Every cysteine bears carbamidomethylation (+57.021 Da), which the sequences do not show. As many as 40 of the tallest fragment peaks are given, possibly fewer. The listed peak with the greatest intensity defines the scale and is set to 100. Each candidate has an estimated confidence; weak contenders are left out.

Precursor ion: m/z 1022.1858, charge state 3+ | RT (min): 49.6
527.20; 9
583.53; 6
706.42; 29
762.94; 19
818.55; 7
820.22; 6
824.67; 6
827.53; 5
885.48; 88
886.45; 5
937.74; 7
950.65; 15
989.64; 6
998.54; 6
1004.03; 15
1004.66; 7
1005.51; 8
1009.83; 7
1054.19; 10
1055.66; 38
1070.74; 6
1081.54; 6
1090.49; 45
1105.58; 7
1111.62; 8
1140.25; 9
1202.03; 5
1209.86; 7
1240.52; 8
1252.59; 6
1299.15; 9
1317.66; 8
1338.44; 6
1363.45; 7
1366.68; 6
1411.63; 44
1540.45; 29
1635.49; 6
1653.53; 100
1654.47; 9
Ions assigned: [(885.48, "y(8)"), (998.54, "y(9) +I"), (1055.66, "y(10) +G"), (1411.63, "y(13) +PCV"), (706.42, "y(13)^2"), (762.94, "y(14)^2 +L"), (1070.74, "y(20)^2"), (1299.15, "y(26)^2"), (1111.62, "b(12)"), (1240.52, "b(13) +E"), (1540.45, "b(17)"), (1653.53, "b(18) +L"), (827.53, "b(18)^2"), (1005.51, "b(21)^2 +PCV"), (1090.49, "b(23)^2 +GI"), (1366.68, "b(15)-18"), (818.55, "b(18)-18^2"), (1081.54, "b(23)-18^2"), (886.45, "y(8) iso1"), (1654.47, "b(18) iso1")]
Candidate sequences: {"SLGPLGGGGQTWEGSGVLPCVGIPAEQALEK": "90%"}
Modified residues: only the fixed ones | Error: +0.7 ppm | Share of listed intensity explained: 76% | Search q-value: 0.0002 | Order not fixed by the main ion series: S1-L5, G6-T11, G14-V17, P19-V21, P24-K31

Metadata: The sample material stems from Rattus norvegicus. Sample conditions: strain: Brown Norway; material: retina. For digestion, trypsin was used. Instrument = LTQ Orbitrap Velos. MS2 resolution: low (0.5 m/z tolerance).